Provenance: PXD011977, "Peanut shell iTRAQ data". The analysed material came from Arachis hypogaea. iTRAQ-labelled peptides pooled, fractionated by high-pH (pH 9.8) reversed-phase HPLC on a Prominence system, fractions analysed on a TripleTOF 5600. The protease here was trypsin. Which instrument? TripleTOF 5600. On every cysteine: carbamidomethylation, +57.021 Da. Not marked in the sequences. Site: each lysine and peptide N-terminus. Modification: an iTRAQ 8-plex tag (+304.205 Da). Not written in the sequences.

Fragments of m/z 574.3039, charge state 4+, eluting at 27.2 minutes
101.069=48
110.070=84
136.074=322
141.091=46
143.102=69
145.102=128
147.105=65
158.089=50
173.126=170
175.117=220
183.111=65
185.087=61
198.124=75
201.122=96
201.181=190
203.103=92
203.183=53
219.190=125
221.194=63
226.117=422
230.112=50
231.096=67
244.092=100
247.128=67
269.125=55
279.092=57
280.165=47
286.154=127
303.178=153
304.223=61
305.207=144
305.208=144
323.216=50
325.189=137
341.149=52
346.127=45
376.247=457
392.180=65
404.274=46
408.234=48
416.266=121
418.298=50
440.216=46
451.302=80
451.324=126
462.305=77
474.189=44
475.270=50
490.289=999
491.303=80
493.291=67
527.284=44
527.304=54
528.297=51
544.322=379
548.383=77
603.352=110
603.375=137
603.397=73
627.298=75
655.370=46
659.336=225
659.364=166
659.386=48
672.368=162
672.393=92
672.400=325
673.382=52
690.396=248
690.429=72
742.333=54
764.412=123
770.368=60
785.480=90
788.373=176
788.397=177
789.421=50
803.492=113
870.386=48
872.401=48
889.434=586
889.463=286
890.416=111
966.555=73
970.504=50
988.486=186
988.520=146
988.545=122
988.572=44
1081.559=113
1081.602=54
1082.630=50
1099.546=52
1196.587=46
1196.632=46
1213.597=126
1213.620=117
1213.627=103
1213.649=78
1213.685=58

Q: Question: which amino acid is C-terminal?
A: Arginine, symbol R.

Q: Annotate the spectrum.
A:
m/z 175.117: y1
m/z 303.178: y2
m/z 416.266: y3
m/z 544.322: y4
m/z 659.336: y5
m/z 788.397: y6
m/z 889.434: y7
m/z 988.520: y8
m/z 1213.620: y10
m/z 376.247: b1
m/z 490.289: b2
m/z 603.375: b3
m/z 690.396: b4
m/z 803.492: b5
m/z 966.555: b6
m/z 1081.602: b7
m/z 286.154: y2-NH3
m/z 527.284: y4-NH3
m/z 770.368: y6-H2O
m/z 872.401: y7-NH3
m/z 970.504: y8-H2O
m/z 1099.546: y9-NH3
m/z 1196.587: y10-NH3
m/z 672.400: b4-H2O
m/z 673.382: b4-NH3
m/z 785.480: b5-H2O
m/z 462.305: a2
m/z 183.111: LS-H2O internal
m/z 198.124: PQ-CO internal
m/z 201.122: LS internal
m/z 203.103: TE-CO internal
m/z 226.117: PQ internal
m/z 231.096: TE internal
m/z 244.092: DQ internal
m/z 325.189: PQV internal
m/z 346.127: TED internal
m/z 392.180: IYD internal
m/z 440.216: DPQV internal
m/z 136.074: imm(Y)

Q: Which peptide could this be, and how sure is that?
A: {"ANLSIYDPQVTEDQIQR": 0.99}

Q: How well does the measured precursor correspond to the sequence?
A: The deviation from the calculated m/z of 574.3037 is +0.3 ppm.